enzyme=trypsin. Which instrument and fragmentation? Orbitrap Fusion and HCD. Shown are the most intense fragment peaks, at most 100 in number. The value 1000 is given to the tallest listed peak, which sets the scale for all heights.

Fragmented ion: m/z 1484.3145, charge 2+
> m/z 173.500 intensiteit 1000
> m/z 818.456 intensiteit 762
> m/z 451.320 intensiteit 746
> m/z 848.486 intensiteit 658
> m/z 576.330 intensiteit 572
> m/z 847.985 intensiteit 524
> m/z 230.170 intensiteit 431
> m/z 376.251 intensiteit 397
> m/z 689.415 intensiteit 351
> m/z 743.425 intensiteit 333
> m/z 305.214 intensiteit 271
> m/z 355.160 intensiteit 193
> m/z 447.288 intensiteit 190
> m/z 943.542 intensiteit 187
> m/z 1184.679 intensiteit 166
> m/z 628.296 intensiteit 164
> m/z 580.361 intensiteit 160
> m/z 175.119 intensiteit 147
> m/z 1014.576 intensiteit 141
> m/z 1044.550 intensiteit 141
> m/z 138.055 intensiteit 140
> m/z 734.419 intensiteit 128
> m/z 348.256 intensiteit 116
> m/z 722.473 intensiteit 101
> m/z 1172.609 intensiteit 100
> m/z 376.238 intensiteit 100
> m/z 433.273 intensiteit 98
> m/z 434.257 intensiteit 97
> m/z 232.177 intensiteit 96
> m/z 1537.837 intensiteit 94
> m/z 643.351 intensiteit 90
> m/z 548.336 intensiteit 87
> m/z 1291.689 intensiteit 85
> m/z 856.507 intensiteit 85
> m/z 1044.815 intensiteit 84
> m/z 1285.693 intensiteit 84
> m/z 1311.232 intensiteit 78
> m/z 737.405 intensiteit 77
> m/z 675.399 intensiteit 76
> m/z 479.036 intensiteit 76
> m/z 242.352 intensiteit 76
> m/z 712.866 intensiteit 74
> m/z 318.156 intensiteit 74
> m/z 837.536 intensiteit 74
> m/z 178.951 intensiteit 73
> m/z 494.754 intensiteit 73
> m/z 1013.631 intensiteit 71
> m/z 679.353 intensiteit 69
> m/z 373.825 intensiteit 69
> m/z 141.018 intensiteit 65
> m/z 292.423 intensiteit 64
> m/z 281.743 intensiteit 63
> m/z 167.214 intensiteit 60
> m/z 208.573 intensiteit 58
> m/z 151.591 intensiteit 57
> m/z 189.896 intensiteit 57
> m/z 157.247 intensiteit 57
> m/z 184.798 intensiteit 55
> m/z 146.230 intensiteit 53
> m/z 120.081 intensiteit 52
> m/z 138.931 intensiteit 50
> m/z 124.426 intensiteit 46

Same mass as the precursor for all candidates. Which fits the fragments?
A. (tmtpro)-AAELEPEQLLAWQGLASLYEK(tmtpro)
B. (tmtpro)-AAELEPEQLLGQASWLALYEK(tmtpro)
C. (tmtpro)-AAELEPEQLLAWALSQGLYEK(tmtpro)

Answer A: (tmtpro)-AAELEPEQLLAWQGLASLYEK(tmtpro). Matches (b and y ions) = 15 for A, 12 for B and 12 for C.

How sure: confident
What each peak is: 305.214 (intact tag), 348.256 (a1), 355.160 (internal PEQ), 376.251 (b1), 447.288 (b2), 451.320 (y1), 548.336 (a3), 576.330 (b3), 580.361 (y2), 689.415 (b4), 743.425 (y3), 818.456 (b5), 856.507 (y4), 943.542 (y5), 1014.576 (y6), 1044.550 (b7), 1172.609 (b8), 1184.679 (y8), 1285.693 (b9)